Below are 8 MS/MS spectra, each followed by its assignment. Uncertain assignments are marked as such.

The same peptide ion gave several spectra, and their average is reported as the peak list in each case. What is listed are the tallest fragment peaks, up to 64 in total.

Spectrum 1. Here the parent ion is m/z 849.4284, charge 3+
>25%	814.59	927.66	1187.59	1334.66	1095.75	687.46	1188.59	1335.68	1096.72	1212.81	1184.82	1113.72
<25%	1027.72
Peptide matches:
- RVVITGMGLVSVFGNDVDAYYDR (90%)
Intensity explained: 93%
Peak assignments:
  814.59 b8
  927.66 b9
  1187.59 y10
  1334.66 y11
  1095.75 b11-H2O
  687.46 y5
  1188.59 y10 iso1
  1335.68 y11 iso1
  1212.81 b12
  1184.82 a12
  1113.72 b11

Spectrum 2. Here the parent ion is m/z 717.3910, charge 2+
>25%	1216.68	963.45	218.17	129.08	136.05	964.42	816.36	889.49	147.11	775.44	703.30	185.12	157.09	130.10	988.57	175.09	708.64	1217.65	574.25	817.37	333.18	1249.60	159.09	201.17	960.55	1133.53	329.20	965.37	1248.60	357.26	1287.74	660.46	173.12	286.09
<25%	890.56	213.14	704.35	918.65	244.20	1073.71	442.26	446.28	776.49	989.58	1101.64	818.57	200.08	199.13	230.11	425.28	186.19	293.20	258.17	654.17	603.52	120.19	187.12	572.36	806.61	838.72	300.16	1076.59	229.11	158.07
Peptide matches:
- RFGLSVDNVLDAK (99%)
Intensity explained: 40%
Peak assignments:
  1216.68 b11
  218.17 y2
  129.08 a1 or y1-H2O
  889.49 b8
  147.11 y1
  775.44 b7
  988.57 b9
  708.64 p-H2O^2+
  1217.65 b11 iso1
  333.18 y3
  201.17 y2-NH3
  960.55 y9
  1287.74 b12
  660.46 b6
  890.56 b8 iso1
  1073.71 y10
  446.28 y4
  776.49 b7 iso1
  989.58 b9 iso1
  1101.64 b10
  200.08 y2-H2O
  120.19 Imm-F

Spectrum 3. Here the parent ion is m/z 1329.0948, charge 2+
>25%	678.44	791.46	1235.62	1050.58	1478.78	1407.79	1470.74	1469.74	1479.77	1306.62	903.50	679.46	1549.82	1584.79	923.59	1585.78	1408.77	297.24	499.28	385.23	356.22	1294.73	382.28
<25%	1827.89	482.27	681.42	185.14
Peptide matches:
- SIEADNSLDYAANFSHMLGFDDPK (90%)
Intensity explained: 42%
Peak assignments:
  678.44 y6
  791.46 y7
  1478.78 y13
  1407.79 y12
  1479.77 y13 iso1
  679.46 y6 iso1
  1549.82 y14
  1408.77 y12 iso1
  1827.89 y16

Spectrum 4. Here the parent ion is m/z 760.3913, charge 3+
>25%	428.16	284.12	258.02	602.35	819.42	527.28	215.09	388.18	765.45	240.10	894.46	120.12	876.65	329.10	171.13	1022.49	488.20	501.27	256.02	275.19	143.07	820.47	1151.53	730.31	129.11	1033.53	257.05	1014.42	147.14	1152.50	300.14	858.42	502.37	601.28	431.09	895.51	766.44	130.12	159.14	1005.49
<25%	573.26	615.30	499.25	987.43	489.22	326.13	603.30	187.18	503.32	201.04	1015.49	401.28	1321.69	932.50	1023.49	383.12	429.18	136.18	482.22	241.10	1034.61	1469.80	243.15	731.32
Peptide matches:
- VAEQVPWFGIEQ[Deamidated]EYTLLQK (50%)
- VAEQ[Deamidated]VPWFGIEQEYTLLQK (45%)
Localization is not certain.
Peak assignments for the leading candidate:
  428.16 b4
  602.35 y5
  527.28 b5
  388.18 y3
  765.45 y6
  894.46 y7
  120.12 Imm-F
  171.13 b2
  501.27 y4
  275.19 y2
  143.07 a2
  129.11 y1-H2O
  1014.42 b9
  147.14 y1
  300.14 b3
  895.51 y7 iso1
  766.44 y6 iso1
  159.14 Imm-W
  1005.49 y8-H2O
  603.30 y5 iso1
  1015.49 b9 iso1
  1023.49 y8
  383.12 y6^2+
  429.18 b4 iso1
  136.18 Imm-Y
  1469.80 y12

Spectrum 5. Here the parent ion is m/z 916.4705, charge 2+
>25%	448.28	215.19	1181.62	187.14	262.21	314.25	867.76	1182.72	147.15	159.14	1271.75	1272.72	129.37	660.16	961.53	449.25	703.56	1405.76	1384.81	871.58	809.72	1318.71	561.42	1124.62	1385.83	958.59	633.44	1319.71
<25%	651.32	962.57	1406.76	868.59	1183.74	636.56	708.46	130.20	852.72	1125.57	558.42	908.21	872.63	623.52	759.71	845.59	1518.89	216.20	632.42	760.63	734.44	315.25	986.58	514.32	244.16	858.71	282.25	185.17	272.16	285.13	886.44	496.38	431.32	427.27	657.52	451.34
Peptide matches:
- TLVLSHGYGGSQAIWDK (99%)
Intensity explained: 76%
Peak assignments:
  448.28 y3
  215.19 b2
  1181.62 y11
  187.14 a2
  262.21 y2
  314.25 b3
  1182.72 y11 iso1
  147.15 y1
  159.14 Imm-W
  1271.75 b13
  1272.72 b13 iso1
  660.16 y12^2+
  961.53 y9
  449.25 y3 iso1
  703.56 y13^2+
  1405.76 y13
  1384.81 b14
  871.58 b8
  809.72 y15^2+
  1318.71 y12
  561.42 y4
  1124.62 y10
  1385.83 b14 iso1
  633.44 b6-H2O
  1319.71 y12 iso1
  651.32 b6
  962.57 y9 iso1
  1406.76 y13 iso1
  636.56 b13^2+
  708.46 b7
  1125.57 y10 iso1
  872.63 b8 iso1
  623.52 a6
  1518.89 y14
  632.42 y5
  514.32 b5
  244.16 y2-H2O
  886.44 y8-H2O
  496.38 b5-H2O
  431.32 y3-NH3
  427.27 b4

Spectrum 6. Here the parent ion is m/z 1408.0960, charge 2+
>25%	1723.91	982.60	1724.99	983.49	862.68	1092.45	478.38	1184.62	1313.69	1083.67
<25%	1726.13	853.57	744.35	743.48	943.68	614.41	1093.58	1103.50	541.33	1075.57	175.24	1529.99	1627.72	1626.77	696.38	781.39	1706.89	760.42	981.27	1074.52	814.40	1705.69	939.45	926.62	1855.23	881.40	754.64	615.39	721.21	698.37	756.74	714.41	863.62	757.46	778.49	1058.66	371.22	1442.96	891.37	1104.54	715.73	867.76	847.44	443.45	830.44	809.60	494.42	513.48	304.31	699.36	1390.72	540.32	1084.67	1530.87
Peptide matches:
- TEETGNQSNMPPSEETTPEYDTTTR (99%)
Intensity explained: 57%
Peak assignments:
  1723.91 y15
  982.60 y8
  1724.99 y15 iso1
  983.49 y8 iso1
  862.68 y15^2+
  1092.45 b10
  478.38 y4
  1184.62 y10
  1313.69 y11
  1083.67 y9
  743.48 b7-NH3
  614.41 b6-H2O
  1093.58 b10 iso1
  1075.57 b10-NH3
  175.24 y1
  1627.72 y14 iso1
  1626.77 y14
  760.42 b7
  1074.52 b10-H2O
  847.44 b8
  830.44 b8-NH3
  1084.67 y9 iso1

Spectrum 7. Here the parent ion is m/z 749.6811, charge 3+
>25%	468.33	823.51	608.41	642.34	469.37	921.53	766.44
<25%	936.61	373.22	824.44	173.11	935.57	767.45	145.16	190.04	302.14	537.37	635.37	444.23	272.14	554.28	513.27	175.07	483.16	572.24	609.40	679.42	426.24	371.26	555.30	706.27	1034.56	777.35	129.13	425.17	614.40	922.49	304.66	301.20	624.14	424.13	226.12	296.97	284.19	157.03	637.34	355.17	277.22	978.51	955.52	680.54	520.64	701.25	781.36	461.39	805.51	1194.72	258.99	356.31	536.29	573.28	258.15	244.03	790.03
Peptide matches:
- TAEAAQPSAGAEELGSAAS[Phospho]PPVR (99%)
Intensity explained: 63%
Peak assignments:
  468.33 y4
  823.51 y9-H3PO4
  608.41 y6-H3PO4
  469.37 y4 iso1
  921.53 y9
  766.44 y8-H3PO4
  936.61 y10-H3PO4
  373.22 b4
  824.44 y9-H3PO4 iso1
  173.11 b2
  145.16 a2
  302.14 b3
  537.37 y5-H3PO4
  635.37 y5
  444.23 b5
  554.28 b6-H2O
  175.07 y1
  572.24 b6
  609.40 y6-H3PO4 iso1
  679.42 y7-H3PO4
  426.24 b5-H2O
  371.26 y3
  706.27 y6
  1034.56 y10
  777.35 y7
  922.49 y9 iso1
  355.17 b4-H2O
  978.51 b21-H2O^2+
  955.52 b11
  461.39 y9^2+
  790.03 y16^2+

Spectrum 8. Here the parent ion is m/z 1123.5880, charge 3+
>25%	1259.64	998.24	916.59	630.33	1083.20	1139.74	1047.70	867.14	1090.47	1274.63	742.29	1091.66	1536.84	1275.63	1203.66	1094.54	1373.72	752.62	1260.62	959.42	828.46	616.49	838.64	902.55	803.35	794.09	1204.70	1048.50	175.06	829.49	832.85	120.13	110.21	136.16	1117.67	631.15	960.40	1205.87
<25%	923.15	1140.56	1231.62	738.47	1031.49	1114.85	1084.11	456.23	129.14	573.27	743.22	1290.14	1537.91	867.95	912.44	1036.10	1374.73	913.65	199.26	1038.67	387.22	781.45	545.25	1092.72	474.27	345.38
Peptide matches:
- STRPQGDLGPLHPFTAGVYVALMMAQ[Deamidated]IEVLR (85%)
- STRPQ[Deamidated]GDLGPLHPFTAGVYVALMMAQIEVLR (15%)
Localization is not certain.
Intensity explained: 52%
Peak assignments for the leading candidate:
  1259.64 b12
  998.24 b19^2+
  916.59 b18^2+
  630.33 b12^2+
  1083.20 b21^2+
  1139.74 b22^2+
  1047.70 b20^2+
  867.14 b17^2+
  742.29 b7
  1094.54 y30^3+ or a11
  752.62 b14^2+
  1260.62 b12 iso1
  838.64 b16^2+
  803.35 b15^2+
  794.09 b15-H2O^2+
  175.06 y1
  120.13 Imm-F
  110.21 Imm-H
  136.16 Imm-Y
  1117.67 p-H2O^3+
  1231.62 a12
  743.22 b7 iso1
  912.44 b9
  1038.67 b20-H2O^2+
  387.22 y3
  345.38 b3

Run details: Sample from Zea mays. Note that fragmentation was by HCD. Fragment m/z values are accurate only to about 0.5.